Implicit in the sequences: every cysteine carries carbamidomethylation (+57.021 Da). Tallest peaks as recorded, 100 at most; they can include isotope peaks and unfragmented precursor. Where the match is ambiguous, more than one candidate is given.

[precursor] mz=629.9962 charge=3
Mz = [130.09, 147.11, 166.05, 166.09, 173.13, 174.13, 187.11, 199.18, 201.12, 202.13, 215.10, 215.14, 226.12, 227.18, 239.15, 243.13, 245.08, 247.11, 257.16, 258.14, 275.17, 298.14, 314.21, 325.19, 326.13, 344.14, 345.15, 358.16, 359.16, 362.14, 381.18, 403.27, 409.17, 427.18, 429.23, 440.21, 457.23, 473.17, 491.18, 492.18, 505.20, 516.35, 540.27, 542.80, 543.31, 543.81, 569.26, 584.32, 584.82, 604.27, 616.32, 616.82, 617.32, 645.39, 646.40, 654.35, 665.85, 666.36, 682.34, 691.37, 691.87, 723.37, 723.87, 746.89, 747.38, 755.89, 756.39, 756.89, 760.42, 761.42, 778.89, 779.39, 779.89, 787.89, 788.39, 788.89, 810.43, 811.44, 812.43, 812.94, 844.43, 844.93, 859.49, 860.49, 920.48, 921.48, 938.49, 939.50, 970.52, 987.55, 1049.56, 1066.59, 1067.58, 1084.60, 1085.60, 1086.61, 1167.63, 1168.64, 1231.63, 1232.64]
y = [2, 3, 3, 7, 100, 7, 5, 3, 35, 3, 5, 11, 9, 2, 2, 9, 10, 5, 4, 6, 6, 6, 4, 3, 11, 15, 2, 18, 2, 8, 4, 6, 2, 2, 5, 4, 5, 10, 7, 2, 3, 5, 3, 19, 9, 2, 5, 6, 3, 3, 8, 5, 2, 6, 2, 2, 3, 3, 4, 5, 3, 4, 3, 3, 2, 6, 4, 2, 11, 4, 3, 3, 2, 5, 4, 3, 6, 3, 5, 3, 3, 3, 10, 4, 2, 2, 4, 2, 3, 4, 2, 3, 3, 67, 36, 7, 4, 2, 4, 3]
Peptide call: SLIEDVM(ox)PQVDELKQK - very strong
Chemical formula: C81H138N20O29S; Calculated monoisotopic mass: 1886.9659 Da; Mass error: +0.4 ppm; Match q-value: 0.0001; Protein match: Basic membrane protein family protein (COPRO5265_0859, B5Y8V0); Species: Coprothermobacter proteolyticus; Measured neutral mass: 1886.967 Da
Peak labels: 173.13 = a2; 1084.60 = y9; 1085.60 = y9 iso1; 201.12 = b2; 542.80 = y9(2+); 358.16 = int. IED; 344.14 = int. EDV; 215.14 = int. IE-28; 326.13 = int. EDV-18; 760.42 = y6; 245.08 = int. ED; 859.49 = y7; 543.31 = y9(2+) iso1; 226.12 = int. PQ; 243.13 = int. IE; 616.32 = y10(2+); 362.14 = int. DVM(ox); 174.13 = a2 iso1; 491.18 = int. EDVM(ox); 1086.61 = y9 iso2; 403.27 = y3; 584.32 = y10-64(2+); 275.17 = y2; 258.14 = y2-17; 755.89 = y13-64(2+); 645.39 = y5; 691.37 = y12-64(2+); 569.26 = int. PQVDE; 516.35 = y4; 616.82 = y10(2+) iso1; 812.43 = y14-64(2+); 787.89 = y13(2+); 187.11 = int. DV-28; 215.10 = int. DV; 457.23 = int. IEDV; 247.11 = int. VM(ox); 314.21 = b3; 1231.63 = y10; 257.16 = y2-18; 723.37 = y12(2+); 440.21 = int. PQVD; 860.49 = y7 iso1; 788.39 = y13(2+) iso1; 756.39 = y13-64(2+) iso1; 761.42 = y6 iso1; 682.34 = int. PQVDEL; 987.55 = y8; 1167.63 = y10-64; 199.18 = int. LI-28; 844.43 = y14(2+); 844.93 = y14(2+) iso1; 584.82 = y10-64(2+) iso1; 665.85 = y11(2+); 779.39 = y13-18(2+) iso1; 325.19 = int. PQV; 147.11 = y1; 1067.58 = y9-17; 778.89 = y13-18(2+); 723.87 = y12(2+) iso1; 812.94 = y14-64(2+) iso1; 202.13 = b2 iso1; 1066.59 = y9-18; 788.89 = y13(2+) iso2; 666.36 = y11(2+) iso1; 970.52 = y8-17; 1232.64 = y10 iso1; 540.27 = b5-18; 691.87 = y12-64(2+) iso1; 543.81 = y9(2+) iso2; 617.32 = y10(2+) iso2; 359.16 = int. IED iso1; 779.89 = y13-18(2+) iso2; 130.09 = y1-17; 227.18 = int. LI; 492.18 = int. EDVM(ox) iso1; 1168.64 = y10-64 iso1; 756.89 = y13-64(2+) iso2; 345.15 = int. EDV iso1; 646.40 = y5 iso1

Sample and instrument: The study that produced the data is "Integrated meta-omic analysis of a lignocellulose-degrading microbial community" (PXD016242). Experimental condition: organism: SEM1b microbial consortium (Ruminiclostridium thermocellum, Coprothermobacter proteolyticus, Methanothermobacter thermautotrophicus and others); material: cells from culture; medium: spruce cellulose medium; time: 13 h. Digestion protease: trypsin. The instrument in this experiment was Q Exactive; ions were fragmented by HCD.